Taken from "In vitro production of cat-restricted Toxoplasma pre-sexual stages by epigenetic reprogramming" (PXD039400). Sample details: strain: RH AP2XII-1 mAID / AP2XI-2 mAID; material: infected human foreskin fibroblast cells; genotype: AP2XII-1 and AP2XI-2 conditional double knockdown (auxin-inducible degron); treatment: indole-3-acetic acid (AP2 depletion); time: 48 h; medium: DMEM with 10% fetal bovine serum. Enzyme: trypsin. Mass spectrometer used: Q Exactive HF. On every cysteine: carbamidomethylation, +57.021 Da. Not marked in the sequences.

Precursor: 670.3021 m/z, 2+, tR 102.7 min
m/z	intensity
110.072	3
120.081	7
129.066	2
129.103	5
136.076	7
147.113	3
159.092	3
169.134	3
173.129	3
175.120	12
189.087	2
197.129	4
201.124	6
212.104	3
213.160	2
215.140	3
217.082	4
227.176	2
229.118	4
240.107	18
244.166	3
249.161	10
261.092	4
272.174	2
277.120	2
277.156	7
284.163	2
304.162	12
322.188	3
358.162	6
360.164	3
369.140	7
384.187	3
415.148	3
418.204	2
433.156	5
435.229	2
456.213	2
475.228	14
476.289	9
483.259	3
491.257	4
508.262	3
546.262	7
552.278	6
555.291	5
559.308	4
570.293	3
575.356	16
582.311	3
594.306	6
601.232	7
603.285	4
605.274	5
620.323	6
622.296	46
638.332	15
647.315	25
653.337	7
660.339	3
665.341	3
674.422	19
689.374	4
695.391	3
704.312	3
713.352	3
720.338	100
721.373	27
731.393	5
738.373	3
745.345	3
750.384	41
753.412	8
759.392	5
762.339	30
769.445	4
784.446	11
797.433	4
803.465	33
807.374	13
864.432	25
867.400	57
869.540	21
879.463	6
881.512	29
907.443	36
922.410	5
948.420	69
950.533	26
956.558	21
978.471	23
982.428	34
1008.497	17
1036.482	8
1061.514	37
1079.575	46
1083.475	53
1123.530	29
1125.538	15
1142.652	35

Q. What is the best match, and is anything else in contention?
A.
- DTDTWVFGGGER, probability 0.99

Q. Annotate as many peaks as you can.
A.
m/z 120.081: Imm-F
m/z 159.092: Imm-W
m/z 175.120: y1
m/z 189.087: a2
m/z 217.082: b2
m/z 304.162: y2
m/z 415.148: b4-H2O
m/z 418.204: y4
m/z 433.156: b4
m/z 475.228: y5
m/z 601.232: b5-H2O
m/z 605.274: y6-NH3
m/z 622.296: y6
m/z 721.373: y7
m/z 907.443: y8
m/z 922.410: b8
m/z 1008.497: y9
m/z 1123.530: y10
Another precursor seems to contribute: LYIWDTGGQER [z=2] - b2 277.156, y5 546.262, y6 647.315, y7 762.339, y8 948.420